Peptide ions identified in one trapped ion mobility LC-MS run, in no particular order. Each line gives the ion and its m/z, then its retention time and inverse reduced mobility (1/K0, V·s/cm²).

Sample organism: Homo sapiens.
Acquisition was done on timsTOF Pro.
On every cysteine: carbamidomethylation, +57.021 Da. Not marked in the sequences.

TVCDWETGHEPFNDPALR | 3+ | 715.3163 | 58.9 min | 0.870
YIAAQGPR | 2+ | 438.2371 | 20.2 min | 0.792
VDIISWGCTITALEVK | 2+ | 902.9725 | 94.9 min | 1.126
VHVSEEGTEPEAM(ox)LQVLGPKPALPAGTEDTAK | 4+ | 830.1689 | 59.4 min | 1.059
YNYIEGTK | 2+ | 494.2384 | 28.2 min | 0.855
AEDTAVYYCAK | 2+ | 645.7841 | 31.9 min | 0.928
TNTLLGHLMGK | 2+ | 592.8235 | 52.0 min | 0.948
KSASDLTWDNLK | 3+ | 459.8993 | 43.2 min | 0.773
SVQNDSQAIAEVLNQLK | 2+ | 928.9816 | 85.1 min | 1.115
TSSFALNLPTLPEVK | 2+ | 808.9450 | 84.8 min | 1.066
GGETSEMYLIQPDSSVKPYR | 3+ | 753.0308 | 56.8 min | 0.960
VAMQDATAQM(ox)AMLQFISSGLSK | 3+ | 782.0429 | 96.1 min | 0.917
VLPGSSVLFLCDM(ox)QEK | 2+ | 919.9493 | 72.5 min | 1.228
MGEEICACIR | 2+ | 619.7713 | 43.5 min | 0.927
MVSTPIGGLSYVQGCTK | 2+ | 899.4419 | 62.3 min | 1.106
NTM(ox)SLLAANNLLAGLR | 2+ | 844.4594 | 82.6 min | 1.072
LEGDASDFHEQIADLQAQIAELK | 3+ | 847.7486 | 88.7 min | 0.952
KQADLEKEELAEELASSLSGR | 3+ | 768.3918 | 65.3 min | 0.942
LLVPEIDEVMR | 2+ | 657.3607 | 78.2 min | 0.965
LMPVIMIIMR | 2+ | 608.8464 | 97.8 min | 0.908
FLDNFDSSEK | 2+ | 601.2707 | 46.3 min | 0.886
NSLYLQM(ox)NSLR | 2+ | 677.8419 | 43.6 min | 0.982
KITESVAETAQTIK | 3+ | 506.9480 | 36.4 min | 0.792
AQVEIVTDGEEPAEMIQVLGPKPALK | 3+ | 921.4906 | 82.2 min | 1.129
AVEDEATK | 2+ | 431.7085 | 4.0 min | 0.763
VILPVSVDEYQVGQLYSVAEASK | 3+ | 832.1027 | 91.7 min | 1.064